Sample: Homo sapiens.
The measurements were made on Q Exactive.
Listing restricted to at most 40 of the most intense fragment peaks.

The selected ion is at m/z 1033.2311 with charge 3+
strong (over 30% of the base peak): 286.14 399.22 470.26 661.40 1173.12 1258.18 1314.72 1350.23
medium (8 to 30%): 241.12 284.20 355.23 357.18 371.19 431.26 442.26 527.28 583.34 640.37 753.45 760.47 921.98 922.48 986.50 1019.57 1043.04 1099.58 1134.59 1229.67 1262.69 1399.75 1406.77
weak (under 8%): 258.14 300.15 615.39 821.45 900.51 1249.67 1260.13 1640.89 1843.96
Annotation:
| m/z | ion |
|---|---|
| 661.40 | y5+ |
| 760.47 | y6+ +V |
| 1019.57 | y8+ +C(cam)V |
| 1134.59 | y9+ +D |
| 1262.69 | y10+ +K |
| 1399.75 | y11+ +H |
| 1640.89 | y13+ +LQ |
| 921.98 | y15++ +SD |
| 986.50 | y16++ +E |
| 1043.04 | y17++ +I |
| 1099.58 | y18++ +L |
| 1173.12 | y19++ +F |
| 1229.67 | y20++ +I |
| 1258.18 | y21++ +G |
| 1314.72 | y22++ +L |
| 1350.23 | y23++ +A |
| 1406.77 | y24++ +I |
| 286.14 | b3+ +DAV |
| 399.22 | b4+ +I |
| 470.26 | b5+ +A |
| 583.34 | b6+ +L |
| 640.37 | b7+ +G |
| 753.45 | b8+ +I |
| 900.51 | b9+ +F |
| 258.14 | a3+ |
| 442.26 | a5+ |
| 284.20 | AVI internal |
| 355.23 | AVIA internal |
| 357.18 | DLQ internal |
| 431.26 | LGIF internal |
| 922.48 | y15++ isotope |
Peptide call: DAVIALGIFLIESDLQHKDC(cam)VVPYLLR [confident]
Modified residues: carbamidomethylation on C20
Calculated monoisotopic mass: 3096.6682 Da
Share of listed intensity explained: 91%
Backbone bonds with an ion: 17 of 26
From protein: Phosphatidylinositol 4-kinase alpha (PI4KA, P42356)
Location: 76-102
Protein's organism: Homo sapiens
Order not fixed by the main ion series: D1-V3, S13-D14, L15-Q16, C20-V21, P23-R27